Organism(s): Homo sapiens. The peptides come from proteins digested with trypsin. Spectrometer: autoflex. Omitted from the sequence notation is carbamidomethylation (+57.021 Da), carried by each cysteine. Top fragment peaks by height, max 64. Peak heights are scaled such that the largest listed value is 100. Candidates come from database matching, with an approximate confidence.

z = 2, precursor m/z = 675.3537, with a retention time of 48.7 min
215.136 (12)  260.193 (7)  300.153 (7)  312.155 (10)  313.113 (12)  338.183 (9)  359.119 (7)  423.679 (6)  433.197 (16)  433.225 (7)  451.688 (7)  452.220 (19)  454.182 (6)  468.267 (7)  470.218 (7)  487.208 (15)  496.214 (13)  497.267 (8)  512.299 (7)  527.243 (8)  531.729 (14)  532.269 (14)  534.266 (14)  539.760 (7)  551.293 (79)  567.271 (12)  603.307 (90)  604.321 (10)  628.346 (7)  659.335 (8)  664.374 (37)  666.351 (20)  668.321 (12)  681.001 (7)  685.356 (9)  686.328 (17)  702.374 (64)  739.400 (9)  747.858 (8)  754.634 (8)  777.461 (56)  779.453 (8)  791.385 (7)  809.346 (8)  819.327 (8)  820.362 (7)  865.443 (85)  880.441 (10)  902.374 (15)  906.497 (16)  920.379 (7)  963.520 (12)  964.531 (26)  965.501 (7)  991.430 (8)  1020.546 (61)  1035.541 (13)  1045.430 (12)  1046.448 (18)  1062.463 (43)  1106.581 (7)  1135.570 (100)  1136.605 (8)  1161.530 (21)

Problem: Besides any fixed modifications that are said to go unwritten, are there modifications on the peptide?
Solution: No, nothing to report.

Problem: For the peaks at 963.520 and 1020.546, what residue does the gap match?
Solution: The gap is 57.026, which matches glycine (G), residue mass 57.021.

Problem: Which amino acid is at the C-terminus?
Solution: Residue: arginine (R).

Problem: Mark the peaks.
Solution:
338.183: y2
452.220: y3
551.293: y4
664.374: y5
777.461: y6
906.497: y7
963.520: y8
1020.546: y9
1135.570: y10
215.136: b2
686.328: b7
534.266: y4-17
312.155: b3-18
668.321: b7-18
666.351: precursor-18(2+)
300.153: int GEL
359.119: int DGGE

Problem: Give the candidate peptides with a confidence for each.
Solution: TLDGGELIVNYR
Certainty: 99%